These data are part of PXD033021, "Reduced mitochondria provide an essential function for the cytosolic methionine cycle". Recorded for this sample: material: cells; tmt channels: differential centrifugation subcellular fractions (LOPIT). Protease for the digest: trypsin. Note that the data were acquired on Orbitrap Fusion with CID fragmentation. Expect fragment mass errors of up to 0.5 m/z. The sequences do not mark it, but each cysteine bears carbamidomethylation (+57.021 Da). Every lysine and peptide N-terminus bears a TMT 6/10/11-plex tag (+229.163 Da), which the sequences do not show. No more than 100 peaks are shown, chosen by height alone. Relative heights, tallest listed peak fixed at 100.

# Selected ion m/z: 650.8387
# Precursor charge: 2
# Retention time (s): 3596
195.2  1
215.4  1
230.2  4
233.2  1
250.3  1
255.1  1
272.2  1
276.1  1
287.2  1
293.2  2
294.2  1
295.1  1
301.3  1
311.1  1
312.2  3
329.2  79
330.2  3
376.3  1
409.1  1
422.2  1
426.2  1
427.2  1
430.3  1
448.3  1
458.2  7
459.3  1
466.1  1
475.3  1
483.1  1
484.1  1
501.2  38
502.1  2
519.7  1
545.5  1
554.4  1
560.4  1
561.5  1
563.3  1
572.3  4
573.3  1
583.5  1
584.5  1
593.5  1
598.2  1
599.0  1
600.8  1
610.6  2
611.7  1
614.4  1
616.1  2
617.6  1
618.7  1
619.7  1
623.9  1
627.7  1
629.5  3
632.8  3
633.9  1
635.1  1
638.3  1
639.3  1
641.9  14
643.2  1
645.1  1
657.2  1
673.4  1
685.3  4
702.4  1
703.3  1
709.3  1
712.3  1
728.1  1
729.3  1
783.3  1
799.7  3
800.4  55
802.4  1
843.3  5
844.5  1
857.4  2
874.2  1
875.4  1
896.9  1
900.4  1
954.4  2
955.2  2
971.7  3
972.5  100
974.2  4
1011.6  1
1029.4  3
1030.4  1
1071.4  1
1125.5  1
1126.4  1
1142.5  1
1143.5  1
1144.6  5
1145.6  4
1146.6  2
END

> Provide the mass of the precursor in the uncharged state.
With 1.00728 as the proton mass, (m/z − 1.00728) × 2 = 1299.663 Da.

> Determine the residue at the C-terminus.
R (arginine).

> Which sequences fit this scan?
VENLDGDGPR 99%

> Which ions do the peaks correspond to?
y5+ = 501.2, y6+ = 616.1, y8+ = 843.3, b2+ = 458.2, b3+ = 572.3, b4+ = 685.3, b5+ = 800.4, b6+ = 857.4, b8+ = 1029.4, y3-NH3+ = 312.2, b1+ or y3+ = 329.2, y9+ or b7+ = 972.5, precursor-H2O++ = 641.9, b2+ 13C = 459.3, y5+ 13C = 502.1, b3+ 13C = 573.3, y8+ 13C = 844.5, b8+ 13C = 1030.4

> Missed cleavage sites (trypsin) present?
It has none.